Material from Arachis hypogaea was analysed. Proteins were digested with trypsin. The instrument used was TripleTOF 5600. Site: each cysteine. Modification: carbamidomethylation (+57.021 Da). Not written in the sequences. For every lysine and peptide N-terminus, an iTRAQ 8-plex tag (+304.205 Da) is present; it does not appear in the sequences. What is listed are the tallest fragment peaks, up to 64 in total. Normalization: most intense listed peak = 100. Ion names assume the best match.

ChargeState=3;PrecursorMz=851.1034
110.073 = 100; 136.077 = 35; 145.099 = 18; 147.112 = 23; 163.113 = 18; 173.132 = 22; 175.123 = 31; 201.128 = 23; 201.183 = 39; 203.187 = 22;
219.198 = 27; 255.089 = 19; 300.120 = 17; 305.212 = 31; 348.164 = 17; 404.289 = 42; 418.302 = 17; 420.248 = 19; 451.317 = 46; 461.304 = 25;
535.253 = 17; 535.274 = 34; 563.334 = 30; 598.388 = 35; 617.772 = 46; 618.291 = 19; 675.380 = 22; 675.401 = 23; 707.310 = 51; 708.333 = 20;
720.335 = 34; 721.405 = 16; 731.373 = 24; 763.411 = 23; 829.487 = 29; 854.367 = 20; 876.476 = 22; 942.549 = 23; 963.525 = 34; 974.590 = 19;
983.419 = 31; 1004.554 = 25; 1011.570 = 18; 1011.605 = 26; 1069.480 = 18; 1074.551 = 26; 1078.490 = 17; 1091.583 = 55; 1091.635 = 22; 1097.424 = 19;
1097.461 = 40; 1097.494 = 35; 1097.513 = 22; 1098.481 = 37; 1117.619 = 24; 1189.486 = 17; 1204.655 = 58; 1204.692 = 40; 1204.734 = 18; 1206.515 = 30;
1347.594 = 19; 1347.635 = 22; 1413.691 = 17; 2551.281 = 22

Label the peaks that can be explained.
imm. H 110.073
tag ion 305.212
b2 535.274
y4 563.334
b8²⁺ 617.772
b4 707.310
y6 763.411
b5 854.367
y8 963.525
b6 983.419
y9-NH3 1074.551
y9 1091.583
b7 1097.461
y10 1204.655
b9 1347.594

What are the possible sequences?
DDGDFENHLIQSIAEFIQR, probability 99%

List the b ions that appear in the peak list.
b2, b4, b5, b6, b7, b8 and b9.

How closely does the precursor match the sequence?
Taking 851.0959 as the calculated m/z, the error equals +8.9 ppm.

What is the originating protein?
Potassium transporter (Ahy_B06g084427, A0A444YRW4), residues 606 to 624 (other genes whose proteins hold it: 1).

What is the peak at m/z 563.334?
m/z 563.334 is y4: the last 4 residues (FIQR), charge 1+.